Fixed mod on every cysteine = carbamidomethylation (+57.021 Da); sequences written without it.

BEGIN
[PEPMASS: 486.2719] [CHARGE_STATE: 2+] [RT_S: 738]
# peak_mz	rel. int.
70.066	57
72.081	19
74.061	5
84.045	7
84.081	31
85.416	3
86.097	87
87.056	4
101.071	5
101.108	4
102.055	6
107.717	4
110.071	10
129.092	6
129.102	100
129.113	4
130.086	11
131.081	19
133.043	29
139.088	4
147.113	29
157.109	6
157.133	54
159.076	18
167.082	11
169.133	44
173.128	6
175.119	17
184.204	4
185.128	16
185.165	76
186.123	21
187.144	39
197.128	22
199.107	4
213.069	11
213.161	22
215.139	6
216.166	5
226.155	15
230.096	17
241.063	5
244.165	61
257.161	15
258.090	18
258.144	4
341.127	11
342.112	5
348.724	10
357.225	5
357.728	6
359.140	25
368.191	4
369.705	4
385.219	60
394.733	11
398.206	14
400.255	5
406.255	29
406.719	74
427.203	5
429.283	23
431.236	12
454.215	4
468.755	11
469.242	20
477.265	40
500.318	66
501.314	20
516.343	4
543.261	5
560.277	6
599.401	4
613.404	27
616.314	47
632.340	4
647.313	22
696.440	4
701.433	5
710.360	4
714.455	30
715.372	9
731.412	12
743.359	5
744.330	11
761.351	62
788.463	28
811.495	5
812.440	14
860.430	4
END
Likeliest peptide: CPTLAGKPK (prob. 99%)
PTMs: only the fixed ones
Chemical formula: C42H74N12O12S
Error: +2.3 ppm
Matched intensity: 44%
Bonds covered: 7 of 8
Protein's organism: Nasonia vitripennis
Precursor neutral mass: 970.529 Da
Order not shown by the fragments: G6-K7
Annotation: 147.11 -> y1; 244.17 -> y2; 429.28 -> y4; 500.32 -> y5; 613.40 -> y6; 714.46 -> y7; 357.73 -> y7^2; 811.50 -> y8; 406.26 -> y8^2; 258.09 -> b2; 359.14 -> b3; 543.26 -> b5; 129.10 -> y1-H2O; 130.09 -> y1-NH3; 226.16 -> y2-H2O; 696.44 -> y7-H2O; 348.72 -> y7-H2O^2; 341.13 -> b3-H2O; 454.22 -> b4-H2O; 710.36 -> b7-H2O; 133.04 -> a1; 230.10 -> a2; 477.27 -> prec-H2O^2; 257.16 -> internal AGK; 70.07 -> imm. P; 74.06 -> imm. T; 84.08 -> imm. K-NH3; 86.10 -> imm. L/I; 101.11 -> imm. K

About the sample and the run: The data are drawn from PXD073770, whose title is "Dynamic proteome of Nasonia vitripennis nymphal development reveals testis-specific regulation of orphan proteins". The origin of the sample is Nasonia vitripennis. Protease: trypsin. The experiment used Q Exactive HF as its mass spectrometer.